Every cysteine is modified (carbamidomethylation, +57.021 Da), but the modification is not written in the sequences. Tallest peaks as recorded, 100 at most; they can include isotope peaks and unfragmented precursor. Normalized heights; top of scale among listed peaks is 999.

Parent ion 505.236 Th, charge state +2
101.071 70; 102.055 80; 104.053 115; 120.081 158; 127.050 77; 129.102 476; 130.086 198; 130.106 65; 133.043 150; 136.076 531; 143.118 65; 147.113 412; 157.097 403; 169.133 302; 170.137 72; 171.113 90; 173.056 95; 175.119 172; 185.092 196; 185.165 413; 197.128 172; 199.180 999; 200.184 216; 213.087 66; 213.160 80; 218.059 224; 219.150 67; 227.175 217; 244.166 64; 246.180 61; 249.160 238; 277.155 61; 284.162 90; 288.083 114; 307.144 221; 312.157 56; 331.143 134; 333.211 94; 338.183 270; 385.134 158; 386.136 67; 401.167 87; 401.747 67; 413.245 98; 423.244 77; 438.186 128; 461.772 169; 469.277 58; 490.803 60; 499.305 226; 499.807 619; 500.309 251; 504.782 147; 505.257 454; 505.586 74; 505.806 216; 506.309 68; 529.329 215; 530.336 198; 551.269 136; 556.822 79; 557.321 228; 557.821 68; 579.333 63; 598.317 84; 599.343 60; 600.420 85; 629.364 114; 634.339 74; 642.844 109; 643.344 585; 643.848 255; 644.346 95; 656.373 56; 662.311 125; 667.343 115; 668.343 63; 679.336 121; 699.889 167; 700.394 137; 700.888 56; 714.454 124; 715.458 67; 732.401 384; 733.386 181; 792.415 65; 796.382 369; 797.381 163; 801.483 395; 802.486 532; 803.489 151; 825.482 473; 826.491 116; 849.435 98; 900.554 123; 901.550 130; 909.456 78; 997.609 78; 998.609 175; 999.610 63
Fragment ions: 147.113 is y1; 307.144 is y2; 438.186 is y3; 551.269 is y4; 679.336 is y5; 792.415 is y6; 849.435 is y7; 218.059 is b2; 331.143 is b3; 129.102 is y1-18; 130.086 is y1-17; 662.311 is y5-17; 133.043 is a1; 101.071 is immonium Q; 104.053 is immonium M; 130.106 is y1-18 M+1
Candidate: CGLQLMCK
Reliability: high
Theoretical neutral mass: 1008.4555 Da | Intensity explained: 16% | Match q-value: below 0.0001 | Source protein: Endonuclease III (nth, A0A6N2TC59) | Position in protein: 200-207 | Species: Bacteroides intestinalis | Order not shown by the fragments: none
Probably mixed in: ILGDDPVSGKPVSVK/3 at m/z 504.29, with 227.175 is b2; 246.180 is y2; 333.211 is y3; 714.454 is y7; 801.483 is y8; 900.554 is y9; 997.609 is y10

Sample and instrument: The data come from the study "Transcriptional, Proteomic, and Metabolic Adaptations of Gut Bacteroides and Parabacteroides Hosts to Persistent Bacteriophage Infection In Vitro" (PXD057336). Proteins were proteolysed with trypsin. Mass spectrometer: Orbitrap Exploris 480. Fragmentation method: HCD.